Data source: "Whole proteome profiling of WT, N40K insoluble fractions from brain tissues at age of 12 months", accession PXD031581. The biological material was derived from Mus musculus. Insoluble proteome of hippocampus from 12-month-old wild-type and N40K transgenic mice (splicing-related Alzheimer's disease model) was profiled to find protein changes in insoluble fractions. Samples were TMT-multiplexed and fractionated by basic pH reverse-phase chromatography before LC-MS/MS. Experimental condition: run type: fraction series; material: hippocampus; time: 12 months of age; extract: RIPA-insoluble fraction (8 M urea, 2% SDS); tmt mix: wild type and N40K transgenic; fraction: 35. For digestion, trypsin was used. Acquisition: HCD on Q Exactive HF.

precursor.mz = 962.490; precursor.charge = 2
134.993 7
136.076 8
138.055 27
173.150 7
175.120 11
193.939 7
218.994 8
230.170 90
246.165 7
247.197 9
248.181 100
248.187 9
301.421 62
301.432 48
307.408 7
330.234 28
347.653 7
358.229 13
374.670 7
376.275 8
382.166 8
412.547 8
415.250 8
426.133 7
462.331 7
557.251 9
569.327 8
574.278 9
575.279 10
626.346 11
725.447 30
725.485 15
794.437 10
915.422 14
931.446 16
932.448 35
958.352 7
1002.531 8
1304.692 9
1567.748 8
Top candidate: [TMT6plex]-QGPGGPAQAPPYPGMNR (99%)
Modified residues: a TMT 6/10/11-plex tag on the N-terminus; Monoisotopic mass: 1922.9624 Da; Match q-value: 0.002; Protein: AT-rich interactive domain-containing protein 1B (Arid1b, E9Q4N7); Location: 1536-1552; Organism: Mus musculus
Peak assignments: immonium Y 136.076 | y1+ 175.120 | intact tag 230.170 | a1+ 330.234 | b1+ 358.229 | b2+ 415.250 | y5-NH3+ 557.251 | b4+ 569.327 | y5+ 574.278 | b5+ 626.346 | b7+ 794.437 | y8+ 931.446